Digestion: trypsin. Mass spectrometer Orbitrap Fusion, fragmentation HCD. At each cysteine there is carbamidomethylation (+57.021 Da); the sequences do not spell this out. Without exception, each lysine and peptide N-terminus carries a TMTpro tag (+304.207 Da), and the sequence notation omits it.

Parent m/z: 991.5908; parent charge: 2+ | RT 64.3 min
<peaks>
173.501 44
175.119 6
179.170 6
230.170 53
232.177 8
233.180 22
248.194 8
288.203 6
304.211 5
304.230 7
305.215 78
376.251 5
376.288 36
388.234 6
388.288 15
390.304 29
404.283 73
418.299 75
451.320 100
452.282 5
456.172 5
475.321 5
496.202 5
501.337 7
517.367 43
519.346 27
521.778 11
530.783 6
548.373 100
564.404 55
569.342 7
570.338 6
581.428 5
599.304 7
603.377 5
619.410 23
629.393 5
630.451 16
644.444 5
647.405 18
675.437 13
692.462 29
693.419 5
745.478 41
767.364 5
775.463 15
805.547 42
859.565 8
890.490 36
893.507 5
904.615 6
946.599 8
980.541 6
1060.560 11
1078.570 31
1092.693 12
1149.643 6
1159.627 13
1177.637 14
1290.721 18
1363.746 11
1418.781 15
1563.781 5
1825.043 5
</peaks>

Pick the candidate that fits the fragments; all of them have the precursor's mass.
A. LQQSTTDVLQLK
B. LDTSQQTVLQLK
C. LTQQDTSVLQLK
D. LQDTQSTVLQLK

C: LTQQDTSVLQLK.

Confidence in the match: 99%
Peaks accounted for:
305.215	cleaved tag
390.304	a1
418.299	b1
451.320	y1
501.337	b2-H2O
519.346	b2
564.404	y2
619.410	a3
629.393	b3-H2O
647.405	b3
675.437	y3-NH3
692.462	y3
775.463	b4
805.547	y4
890.490	b5
904.615	y5
1060.560	b7-H2O
1078.570	b7
1092.693	y7
1149.643	a8
1159.627	b8-H2O
1177.637	b8
1290.721	b9
1418.781	b10